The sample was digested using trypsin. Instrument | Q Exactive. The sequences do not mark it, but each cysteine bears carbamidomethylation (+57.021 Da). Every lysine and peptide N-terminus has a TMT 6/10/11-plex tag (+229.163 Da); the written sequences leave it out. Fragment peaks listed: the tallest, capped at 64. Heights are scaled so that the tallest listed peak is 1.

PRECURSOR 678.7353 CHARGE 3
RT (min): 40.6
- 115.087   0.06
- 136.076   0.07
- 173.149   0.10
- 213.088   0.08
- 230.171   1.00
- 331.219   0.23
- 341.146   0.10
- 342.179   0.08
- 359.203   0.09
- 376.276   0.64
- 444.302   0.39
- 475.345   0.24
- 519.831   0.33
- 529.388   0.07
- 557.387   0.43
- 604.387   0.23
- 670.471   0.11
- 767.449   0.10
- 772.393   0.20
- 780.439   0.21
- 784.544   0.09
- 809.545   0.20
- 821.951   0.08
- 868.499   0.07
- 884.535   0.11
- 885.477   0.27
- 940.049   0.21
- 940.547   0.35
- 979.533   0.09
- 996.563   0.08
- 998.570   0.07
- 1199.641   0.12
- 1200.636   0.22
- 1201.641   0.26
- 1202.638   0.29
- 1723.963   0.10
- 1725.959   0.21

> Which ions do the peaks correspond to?
- y1 +K, 376.276
- y2 +V, 475.345
- y3 +E, 604.387
- y4 +Y, 767.449
- y5 +T, 868.499
- y6 +Q, 996.563
- b1 +T, 331.219
- b2 +L, 444.302
- b3 +I, 557.387
- b4 +L, 670.471
- b7^2 +RPD, 519.831
- b11^2, 780.439
- y6-17, 979.533
- b5-17, 809.545
- a3, 529.388
- int. PD, 213.088
- int. PDQ, 341.146
- immonium Y, 136.076
- cleaved tag, 230.171

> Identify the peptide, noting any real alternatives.
TLILRPDQTYEVK (confidence 0.99)

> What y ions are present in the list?
y1, y2, y3, y4, y5 and y6.

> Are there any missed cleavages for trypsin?
No, none.